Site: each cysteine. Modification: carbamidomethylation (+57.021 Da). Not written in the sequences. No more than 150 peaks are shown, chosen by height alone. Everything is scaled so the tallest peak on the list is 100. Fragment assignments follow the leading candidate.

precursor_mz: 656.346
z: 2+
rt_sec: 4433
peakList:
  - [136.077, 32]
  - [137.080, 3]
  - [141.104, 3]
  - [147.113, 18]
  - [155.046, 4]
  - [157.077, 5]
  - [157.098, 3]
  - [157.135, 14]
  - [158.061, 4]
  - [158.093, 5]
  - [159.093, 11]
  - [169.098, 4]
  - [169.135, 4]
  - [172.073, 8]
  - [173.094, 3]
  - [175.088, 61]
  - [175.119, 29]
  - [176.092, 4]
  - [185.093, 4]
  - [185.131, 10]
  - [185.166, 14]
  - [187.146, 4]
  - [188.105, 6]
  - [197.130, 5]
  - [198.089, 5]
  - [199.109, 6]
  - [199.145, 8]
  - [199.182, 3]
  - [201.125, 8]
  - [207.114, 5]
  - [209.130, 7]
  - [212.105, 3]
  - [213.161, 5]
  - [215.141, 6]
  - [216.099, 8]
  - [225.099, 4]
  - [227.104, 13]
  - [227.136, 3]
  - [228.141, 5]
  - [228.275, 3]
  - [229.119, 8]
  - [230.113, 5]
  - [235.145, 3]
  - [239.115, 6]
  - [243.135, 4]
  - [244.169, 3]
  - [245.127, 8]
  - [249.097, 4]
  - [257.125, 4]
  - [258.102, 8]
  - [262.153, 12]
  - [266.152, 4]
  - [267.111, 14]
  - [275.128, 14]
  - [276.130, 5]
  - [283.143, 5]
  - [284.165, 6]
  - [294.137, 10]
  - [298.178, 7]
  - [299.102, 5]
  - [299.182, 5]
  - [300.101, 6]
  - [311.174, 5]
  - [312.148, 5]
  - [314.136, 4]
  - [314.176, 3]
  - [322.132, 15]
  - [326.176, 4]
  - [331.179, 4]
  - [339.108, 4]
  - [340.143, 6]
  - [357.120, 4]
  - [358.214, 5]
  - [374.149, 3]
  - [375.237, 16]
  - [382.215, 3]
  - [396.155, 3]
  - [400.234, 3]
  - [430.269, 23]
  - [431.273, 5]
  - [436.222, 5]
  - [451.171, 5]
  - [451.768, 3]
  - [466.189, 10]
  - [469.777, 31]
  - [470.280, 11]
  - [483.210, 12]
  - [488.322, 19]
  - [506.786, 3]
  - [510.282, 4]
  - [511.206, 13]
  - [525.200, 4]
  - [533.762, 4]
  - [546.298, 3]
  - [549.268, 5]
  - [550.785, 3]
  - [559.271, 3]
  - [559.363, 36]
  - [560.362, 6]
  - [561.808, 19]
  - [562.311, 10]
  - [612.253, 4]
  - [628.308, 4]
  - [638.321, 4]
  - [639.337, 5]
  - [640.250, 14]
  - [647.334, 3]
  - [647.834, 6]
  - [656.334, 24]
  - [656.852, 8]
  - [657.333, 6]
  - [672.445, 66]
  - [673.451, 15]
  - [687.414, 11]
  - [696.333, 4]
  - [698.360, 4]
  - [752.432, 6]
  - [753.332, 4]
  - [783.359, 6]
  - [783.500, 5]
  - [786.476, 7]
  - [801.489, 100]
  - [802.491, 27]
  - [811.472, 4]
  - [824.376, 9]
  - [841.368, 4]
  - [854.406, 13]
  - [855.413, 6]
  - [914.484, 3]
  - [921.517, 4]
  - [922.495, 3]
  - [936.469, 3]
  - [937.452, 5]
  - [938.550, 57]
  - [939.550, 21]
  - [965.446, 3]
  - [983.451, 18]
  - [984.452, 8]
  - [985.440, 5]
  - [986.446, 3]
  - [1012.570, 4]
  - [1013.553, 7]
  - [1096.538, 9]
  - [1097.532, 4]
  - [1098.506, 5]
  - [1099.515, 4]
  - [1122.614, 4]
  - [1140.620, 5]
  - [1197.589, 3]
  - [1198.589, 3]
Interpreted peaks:
- 801.489: y7
- 672.445: y6
- 938.550: y8
- 559.363: y5
- 469.777: y8++
- 175.119: y1
- 802.491: y7 isotope
- 939.550: y8 isotope
- 561.808: y9-H2O++
- 488.322: y4
- 375.237: y3
- 673.451: y6 isotope
- 267.111: HE internal
- 640.250: b5
- 157.135: LA-CO internal
- 511.206: b4
- 262.153: y2
- 483.210: a4
- 159.093: immonium W
- 470.280: y8++ isotope
- 185.131: LA internal
- 562.311: y9-H2O++ isotope
- 824.376: b7
- 172.073: b2
- 245.127: y2-NH3
- 201.125: LS internal
- 215.141: EL-CO internal
- 340.143: W[Oxidation]H internal
- 239.115: HE-CO internal
- 647.834: parent-NH3++
- 560.362: y5 isotope
- 937.452: b8
- 158.093: y1-NH3
- 358.214: y3-NH3
- 1140.620: y9
- 312.148: W[Oxidation]H-CO internal
- 155.046: b2-NH3
- 612.253: a5
- 753.332: b6
- 243.135: EL internal
- 249.097: HE-H2O internal
- 921.517: y8-NH3
- 1122.614: y9-H2O
- 357.120: b3-NH3
- 374.149: b3
- 647.334: parent-H2O++
Possible sequences:
  GNW[Oxidation]HELAILSR | 90%
Mods: oxidation on W3; Monoisotopic mass: 1310.6731 Da; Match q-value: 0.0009; Neutral mass: 1310.677 Da

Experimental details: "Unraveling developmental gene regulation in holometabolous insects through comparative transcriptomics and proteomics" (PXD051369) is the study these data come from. Sample organism: Bombyx mori. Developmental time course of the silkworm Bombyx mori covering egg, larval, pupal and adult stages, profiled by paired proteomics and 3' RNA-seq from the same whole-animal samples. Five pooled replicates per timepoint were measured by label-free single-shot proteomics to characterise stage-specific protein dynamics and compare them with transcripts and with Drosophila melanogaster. Recorded for this sample: material: whole animal; time: egg, freshly laid (white); stage: egg. Enzymatic digestion was performed using trypsin. These are HCD spectra acquired on Orbitrap Exploris 480.